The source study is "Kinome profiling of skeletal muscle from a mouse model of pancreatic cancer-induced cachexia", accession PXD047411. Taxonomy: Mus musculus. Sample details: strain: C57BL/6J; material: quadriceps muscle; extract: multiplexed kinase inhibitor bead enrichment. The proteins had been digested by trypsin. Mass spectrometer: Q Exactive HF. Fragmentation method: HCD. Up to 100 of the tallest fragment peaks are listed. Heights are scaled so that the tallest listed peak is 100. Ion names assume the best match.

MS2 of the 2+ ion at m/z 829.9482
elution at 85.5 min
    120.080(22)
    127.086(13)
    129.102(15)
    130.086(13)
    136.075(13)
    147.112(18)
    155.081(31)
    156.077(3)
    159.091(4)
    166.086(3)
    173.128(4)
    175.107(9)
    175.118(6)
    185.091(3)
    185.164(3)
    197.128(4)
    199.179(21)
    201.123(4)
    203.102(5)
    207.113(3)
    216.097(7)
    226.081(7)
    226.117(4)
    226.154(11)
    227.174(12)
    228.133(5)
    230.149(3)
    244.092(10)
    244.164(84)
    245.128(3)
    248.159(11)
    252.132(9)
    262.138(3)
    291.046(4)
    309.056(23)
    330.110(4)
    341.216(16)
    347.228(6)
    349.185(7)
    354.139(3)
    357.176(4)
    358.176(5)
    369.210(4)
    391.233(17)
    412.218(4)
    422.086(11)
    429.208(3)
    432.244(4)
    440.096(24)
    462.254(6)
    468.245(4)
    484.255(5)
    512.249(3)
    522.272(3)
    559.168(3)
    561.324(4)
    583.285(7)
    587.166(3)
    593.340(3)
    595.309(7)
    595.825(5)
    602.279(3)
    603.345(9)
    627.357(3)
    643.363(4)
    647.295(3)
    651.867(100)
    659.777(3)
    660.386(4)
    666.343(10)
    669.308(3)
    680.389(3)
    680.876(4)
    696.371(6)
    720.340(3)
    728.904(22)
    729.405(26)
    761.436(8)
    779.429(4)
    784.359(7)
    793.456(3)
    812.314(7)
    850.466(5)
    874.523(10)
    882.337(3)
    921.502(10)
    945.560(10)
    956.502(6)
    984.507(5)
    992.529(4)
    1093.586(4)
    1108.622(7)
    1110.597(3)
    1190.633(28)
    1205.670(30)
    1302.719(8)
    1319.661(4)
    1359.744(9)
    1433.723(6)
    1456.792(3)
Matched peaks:
y1 +K: 147.112
y2 +T: 248.159
y3 +V: 347.228
y4 +D: 462.254
y5 +V: 561.324
y6 +V: 660.386
y7 +T: 761.436
y8 +L: 874.523
y9 +A: 945.560
y10 +Y: 1108.622
y11 +P: 1205.670
y11++: 603.345
y12 +P: 1302.719
y12++: 651.867
y13 +G: 1359.744
y14 +P: 1456.792
y14++: 728.904
y15++ +T: 779.429
b2 +TT: 203.102
b4 +PG: 357.176
y1-H2O: 129.102
y1-NH3: 130.086
y2-H2O: 230.149
y6-NH3: 643.363
b2-H2O: 185.091
a2: 175.107
int. PGP: 252.132
int. PGPP: 349.185
int. PPY: 358.176
int. PGPPY: 512.249
int. PGPPYA: 583.285
Y immonium: 136.075
y14++ M+1: 729.405
Suggested sequence: TTPGPPYALTVVDVTK (high, 99%)
PTMs: none
Calculated mass: 1657.8927 Da
Explained intensity: 42%
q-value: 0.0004
Protein: Titin (Ttn, A2ASS6)
Location: 15971-15986
Observed mass: 1657.882 Da
Specificity: one end was not made by the enzyme
Order not fixed by the main ion series: none